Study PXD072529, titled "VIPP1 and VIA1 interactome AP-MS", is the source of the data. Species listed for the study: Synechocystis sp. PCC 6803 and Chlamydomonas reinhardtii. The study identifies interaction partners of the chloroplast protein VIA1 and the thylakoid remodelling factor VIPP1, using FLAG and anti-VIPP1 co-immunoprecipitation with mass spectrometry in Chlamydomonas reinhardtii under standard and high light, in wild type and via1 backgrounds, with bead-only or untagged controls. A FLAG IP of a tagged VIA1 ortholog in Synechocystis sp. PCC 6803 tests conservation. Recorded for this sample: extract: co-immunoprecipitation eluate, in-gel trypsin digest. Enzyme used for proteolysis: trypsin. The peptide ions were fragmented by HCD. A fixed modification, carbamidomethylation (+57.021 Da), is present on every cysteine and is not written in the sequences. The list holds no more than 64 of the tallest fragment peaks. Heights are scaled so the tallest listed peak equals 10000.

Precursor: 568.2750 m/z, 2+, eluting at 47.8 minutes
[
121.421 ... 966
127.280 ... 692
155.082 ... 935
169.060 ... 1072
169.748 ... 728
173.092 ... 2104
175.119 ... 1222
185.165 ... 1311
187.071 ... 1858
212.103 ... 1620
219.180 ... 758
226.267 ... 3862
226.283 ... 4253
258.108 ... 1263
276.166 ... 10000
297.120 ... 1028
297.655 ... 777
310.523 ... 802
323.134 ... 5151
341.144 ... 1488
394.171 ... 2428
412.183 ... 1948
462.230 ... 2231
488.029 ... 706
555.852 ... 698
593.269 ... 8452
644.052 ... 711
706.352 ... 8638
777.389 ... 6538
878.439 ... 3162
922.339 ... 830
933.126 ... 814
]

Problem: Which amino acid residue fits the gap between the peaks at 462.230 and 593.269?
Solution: Taking the difference yields 131.039, in agreement with methionine (M), residue mass 131.040.

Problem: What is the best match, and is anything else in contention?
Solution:
1. EGATALMADTR, 99%

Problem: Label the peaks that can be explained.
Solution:
276.17: y2
706.35: y6
593.27: y5
777.39: y7
878.44: y8
462.23: y4
173.09: int(AT)
412.18: b5-H2O
187.07: b2
341.14: b4-H2O
258.11: b3
175.12: y1
169.06: b2-H2O
155.08: int(AT-H2O)